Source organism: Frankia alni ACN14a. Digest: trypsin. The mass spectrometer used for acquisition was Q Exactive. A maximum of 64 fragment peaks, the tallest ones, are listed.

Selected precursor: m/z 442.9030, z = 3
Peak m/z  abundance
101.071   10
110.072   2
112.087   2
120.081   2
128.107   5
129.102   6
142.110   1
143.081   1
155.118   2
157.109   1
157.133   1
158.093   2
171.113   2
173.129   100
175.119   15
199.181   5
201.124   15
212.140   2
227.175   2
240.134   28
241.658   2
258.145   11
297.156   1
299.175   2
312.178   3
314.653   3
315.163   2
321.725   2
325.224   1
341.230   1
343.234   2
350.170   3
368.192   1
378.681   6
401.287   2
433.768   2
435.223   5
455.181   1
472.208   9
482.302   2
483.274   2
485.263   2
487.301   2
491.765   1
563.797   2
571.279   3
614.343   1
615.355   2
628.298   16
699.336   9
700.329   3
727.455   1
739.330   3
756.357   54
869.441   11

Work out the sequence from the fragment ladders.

Given a precursor m/z of 442.9030 and a charge of 3+, the neutral mass equals 1325.687 Da.

y ladder, starting at 19.018 for water plus a proton, read from the C-terminus:
y1 175.119: +156.101 = R
y2 312.178: +137.059 = H
y3 472.208: +160.030 = C(+57.02)
y4 571.279: +99.071 = V
y5 628.298: +57.019 = G
y6 699.336: +71.038 = A
y7 756.357: +57.021 = G
y8 869.441: +113.084 = L/I
Whole peptide (MH+) minus the last y ion: 457.25 = a stretch of undetermined residues

b ladder as read from the N-terminus, with a proton (1.007) as the base:
b2 201.124: +200.117 = a gap (could be L/I + S, or T + V, in either order)
b3 258.145: +57.021 = G

Across the two ladders, b 258.145 to the complement of y 869.441: 200.12 = a gap (could be L/I + S, or T + V, in either order)

That gives <200.117>G<200.12>LGAGVC(cam)HR; these steps do not settle the rest. Each L may be isoleucine.

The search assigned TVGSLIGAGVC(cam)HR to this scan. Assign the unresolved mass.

200.117: TV, 200.116 by calculation
200.12: SL, 200.116 by calculation
Whole peptide: calculated 1325.687 Da, measured 1325.687.

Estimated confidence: confident, 99%
Fragment matches: immonium H at 110.07, immonium R-NH3 at 112.09, y1-H2O at 157.11, y1-NH3 at 158.09, int. IG at 171.11, a2 at 173.13, y1 at 175.12, int. LI-CO at 199.18, b2 at 201.12, int. LI at 227.18, b3-H2O at 240.13, b3 at 258.15, y2 at 312.18, y5²⁺ at 314.65, y6²⁺ at 350.17, y7²⁺ at 378.68, y8²⁺ at 435.22, y3-NH3 at 455.18, y3 at 472.21, y9²⁺ at 491.77, y11²⁺ at 563.80, y4 at 571.28, y5 at 628.30, y6 at 699.34, y7-NH3 at 739.33, y7 at 756.36, y8 at 869.44